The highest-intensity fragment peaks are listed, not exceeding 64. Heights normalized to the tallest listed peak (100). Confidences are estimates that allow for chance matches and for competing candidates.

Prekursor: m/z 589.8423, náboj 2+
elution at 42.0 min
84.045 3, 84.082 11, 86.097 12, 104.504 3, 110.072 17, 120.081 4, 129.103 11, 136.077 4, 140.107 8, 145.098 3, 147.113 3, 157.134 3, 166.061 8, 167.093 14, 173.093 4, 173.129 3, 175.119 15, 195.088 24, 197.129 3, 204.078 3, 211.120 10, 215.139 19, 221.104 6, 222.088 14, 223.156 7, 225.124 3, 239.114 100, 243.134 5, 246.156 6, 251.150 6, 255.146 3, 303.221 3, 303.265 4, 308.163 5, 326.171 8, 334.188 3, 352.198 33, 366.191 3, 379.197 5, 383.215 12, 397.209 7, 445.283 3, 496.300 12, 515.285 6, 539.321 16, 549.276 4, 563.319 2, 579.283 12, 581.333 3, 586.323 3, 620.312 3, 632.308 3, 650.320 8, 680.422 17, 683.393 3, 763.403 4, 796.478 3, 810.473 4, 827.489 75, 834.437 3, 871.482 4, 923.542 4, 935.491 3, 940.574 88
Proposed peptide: THIFK[Propionyl]IHAR, probability 90%
PTMs: propionylation on K5 | Monoisotopic mass: 1177.6720 Da | Mass error: -1.7 ppm | Matched intensity: 65% | From protein: 26S proteasome regulatory subunit 7 (PSMC2, P35998) | Location: 352-360 | Neutral mass: 1177.670 Da | Residues the ladder does not order: none
Peak labels: {"immonium L/I": 86.097, "immonium H": 110.072, "immonium F": 120.081, "y1": 175.119, "a2": 211.120, "b2-H2O": 221.104, "HI-CO internal": 223.156, "b2": 239.114, "y2": 246.156, "HI internal": 251.150, "b3-H2O": 334.188, "b3": 352.198, "y3-NH3": 366.191, "y3": 383.215, "IFK[Propionyl] internal": 445.283, "y4": 496.300, "y8²⁺": 539.321, "parent-NH3²⁺": 581.333, "y5": 680.422, "b5": 683.393, "b6": 796.478, "y6": 827.489, "y7-NH3": 923.542, "y7": 940.574}

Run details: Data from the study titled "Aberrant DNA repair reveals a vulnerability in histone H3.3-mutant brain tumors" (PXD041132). Species sampled: Homo sapiens. Recorded for this sample: strain: U2OS; material: cells (histone gel bands from total extract). For digestion, trypsin was used. Spectra were recorded on Q Exactive HF using HCD fragmentation.